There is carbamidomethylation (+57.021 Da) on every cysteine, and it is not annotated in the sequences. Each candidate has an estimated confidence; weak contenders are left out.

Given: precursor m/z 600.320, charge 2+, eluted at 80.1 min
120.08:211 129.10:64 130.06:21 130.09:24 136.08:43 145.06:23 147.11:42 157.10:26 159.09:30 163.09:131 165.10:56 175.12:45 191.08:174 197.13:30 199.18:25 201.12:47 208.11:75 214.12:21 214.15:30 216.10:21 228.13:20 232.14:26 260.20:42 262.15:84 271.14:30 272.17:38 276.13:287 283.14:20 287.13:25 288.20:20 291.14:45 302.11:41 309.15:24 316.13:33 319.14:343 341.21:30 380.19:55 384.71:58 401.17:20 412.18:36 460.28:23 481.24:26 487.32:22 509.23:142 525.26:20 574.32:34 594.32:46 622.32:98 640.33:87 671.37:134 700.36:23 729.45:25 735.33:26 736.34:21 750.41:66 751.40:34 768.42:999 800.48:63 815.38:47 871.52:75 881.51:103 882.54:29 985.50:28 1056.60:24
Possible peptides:
1. (+43.01)-FQIPPNAELK: 0.99
Modified residues: carbamylation on the N-terminus
Calculated monoisotopic mass: 1198.6346 Da
Source protein: Peptidyl-prolyl cis-trans isomerase FKBP4 (FKBP4, Q02790)
Taxon: Homo sapiens
Precursor neutral mass: 1198.625 Da
Stretches of unproven order: A7-E8
Matched peaks: {"768.42": "y7", "319.14": "b2", "120.08": "imm F", "191.08": "b1", "509.23": "PPNAE internal", "671.37": "y6", "163.09": "a1", "881.51": "y8", "622.32": "PPNAEL internal", "750.41": "y7-H2O", "129.10": "y1-H2O", "384.71": "y7++", "380.19": "PPNA internal", "291.14": "a2", "260.20": "y2", "147.11": "y1", "302.11": "b2-NH3", "412.18": "PNAE internal", "574.32": "y5", "309.15": "PPN internal", "130.09": "y1-NH3", "460.28": "y4", "283.14": "PNA internal", "525.26": "PNAEL internal"}

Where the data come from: The biological source of the sample is Homo sapiens. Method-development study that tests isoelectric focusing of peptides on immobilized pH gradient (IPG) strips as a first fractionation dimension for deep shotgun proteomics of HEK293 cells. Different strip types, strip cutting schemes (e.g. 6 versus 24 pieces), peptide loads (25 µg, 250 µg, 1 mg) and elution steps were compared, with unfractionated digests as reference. Recorded for this sample: run type: fraction series; strain: HEK293; material: cells; dose: 1 mg peptide; fraction: 01. Protein digestion was performed with trypsin. The data were collected using HCD fragmentation.